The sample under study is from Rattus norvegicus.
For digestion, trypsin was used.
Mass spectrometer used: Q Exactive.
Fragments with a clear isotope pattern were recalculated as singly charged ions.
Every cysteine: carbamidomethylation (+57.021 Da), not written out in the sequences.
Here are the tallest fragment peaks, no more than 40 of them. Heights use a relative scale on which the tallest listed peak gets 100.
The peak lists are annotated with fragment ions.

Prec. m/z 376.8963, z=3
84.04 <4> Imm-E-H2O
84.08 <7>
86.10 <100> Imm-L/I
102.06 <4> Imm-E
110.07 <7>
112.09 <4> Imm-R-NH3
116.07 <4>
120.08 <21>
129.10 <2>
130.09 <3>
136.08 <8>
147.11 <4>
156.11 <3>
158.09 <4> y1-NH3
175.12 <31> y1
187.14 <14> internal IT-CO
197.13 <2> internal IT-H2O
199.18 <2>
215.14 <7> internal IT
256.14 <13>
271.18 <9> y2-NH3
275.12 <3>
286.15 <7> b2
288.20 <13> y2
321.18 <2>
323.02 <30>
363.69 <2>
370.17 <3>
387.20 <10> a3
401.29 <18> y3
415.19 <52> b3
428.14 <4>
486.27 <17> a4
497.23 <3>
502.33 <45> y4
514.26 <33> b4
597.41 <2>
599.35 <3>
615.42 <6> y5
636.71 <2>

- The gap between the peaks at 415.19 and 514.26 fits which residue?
  For a gap of 99.07, the match is valine (V), with residue mass 99.07.

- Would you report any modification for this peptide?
  No, there is none to report.

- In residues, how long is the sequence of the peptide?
  The peptide has 9 residues.

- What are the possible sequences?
  REEVITLIR - near certain, 99%

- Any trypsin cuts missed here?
  1: after R1.

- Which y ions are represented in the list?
  y1, y2, y3, y4 and y5.

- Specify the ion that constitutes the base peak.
  Ion Imm-L/I is the peak at m/z 86.10: the immonium ion of leucine or isoleucine.